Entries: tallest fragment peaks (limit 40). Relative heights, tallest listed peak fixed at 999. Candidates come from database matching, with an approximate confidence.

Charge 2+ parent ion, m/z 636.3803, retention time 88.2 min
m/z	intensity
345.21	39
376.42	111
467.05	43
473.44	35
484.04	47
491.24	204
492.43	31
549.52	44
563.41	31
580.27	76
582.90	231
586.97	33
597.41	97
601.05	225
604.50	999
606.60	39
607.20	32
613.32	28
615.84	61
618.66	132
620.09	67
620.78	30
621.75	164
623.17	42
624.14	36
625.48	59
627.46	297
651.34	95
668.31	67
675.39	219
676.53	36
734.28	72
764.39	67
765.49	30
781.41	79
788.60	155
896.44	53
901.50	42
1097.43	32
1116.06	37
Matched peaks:
- y1, 376.42
- b5-NH3, 467.05
- b5, 484.04
- y2, 491.24
- y2 iso1, 492.43
- b6-NH3, 580.27
- b6, 597.41
- y3, 604.50
- precursor-H2O++, 627.46
- b7-NH3, 651.34
- b7, 668.31
- y4, 675.39
- y4 iso1, 676.53
- b8-NH3, 764.39
- b8-NH3 iso1, 765.49
- b8, 781.41
- y5, 788.60
- b9, 896.44
- y6, 901.50
Possible sequences: {"NGQALLALDK[TMT6plex]": 0.99}
Modifications: a TMT 6/10/11-plex tag on K10
Theoretical neutral mass: 1270.7448 Da
Intensity explained: 65%
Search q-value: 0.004
Order not fixed by the main ion series: N1-A4

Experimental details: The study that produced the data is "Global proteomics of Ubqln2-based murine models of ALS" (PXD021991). Organisms in this study: Homo sapiens and Mus musculus. Sample conditions: material: hippocampus; tmt channels: Ubqln2 knockout and wild type littermates mixed; method: TMT10-plex SPS-MS3, Orbitrap Fusion; fraction: 3. Protein digestion was performed with trypsin. The experiment used CID for fragmentation. Fragments were measured at unit resolution, so match them within 0.5 m/z.